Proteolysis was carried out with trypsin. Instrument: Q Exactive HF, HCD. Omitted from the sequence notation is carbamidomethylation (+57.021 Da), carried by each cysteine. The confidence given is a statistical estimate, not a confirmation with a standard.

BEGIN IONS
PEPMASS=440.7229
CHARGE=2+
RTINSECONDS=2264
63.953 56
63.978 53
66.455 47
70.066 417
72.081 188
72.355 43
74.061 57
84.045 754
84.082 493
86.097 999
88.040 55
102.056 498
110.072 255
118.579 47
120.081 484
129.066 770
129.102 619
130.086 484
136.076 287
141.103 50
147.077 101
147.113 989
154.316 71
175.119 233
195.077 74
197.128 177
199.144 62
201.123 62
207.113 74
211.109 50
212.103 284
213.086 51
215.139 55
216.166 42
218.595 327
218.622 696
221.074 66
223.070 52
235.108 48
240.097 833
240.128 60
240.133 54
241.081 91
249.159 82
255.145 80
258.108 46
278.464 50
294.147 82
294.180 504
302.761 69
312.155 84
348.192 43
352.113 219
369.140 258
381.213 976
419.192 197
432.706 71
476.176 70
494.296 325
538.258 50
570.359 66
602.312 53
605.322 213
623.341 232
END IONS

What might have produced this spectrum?
  EQELSFK 99%

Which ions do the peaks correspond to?
147.11 (y(1)), 294.18 (y(2)), 381.21 (y(3)), 494.30 (y(4)), 623.34 (y(5)), 258.11 (b(2)), 129.10 (y(1)-H2O), 130.09 (y(1)-NH3), 605.32 (y(5)-H2O), 240.10 (b(2)-H2O), 241.08 (b(2)-NH3), 369.14 (b(3)-H2O), 102.06 (a(1)), 201.12 (internal LS), 207.11 (internal SF-CO), 235.11 (internal SF), 348.19 (internal LSF), 84.05 (immonium E-H2O), 84.08 (immonium K-NH3), 86.10 (immonium L/I), 120.08 (immonium F)

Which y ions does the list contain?
y1, y2, y3, y4 and y5.

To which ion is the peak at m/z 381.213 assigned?
The signal at m/z 381.213 corresponds to y(3), namely the last 3 residues (SFK), charge 1+.

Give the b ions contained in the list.
b2.

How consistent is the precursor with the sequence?
The expected m/z is 440.7242, making the error -2.9 ppm.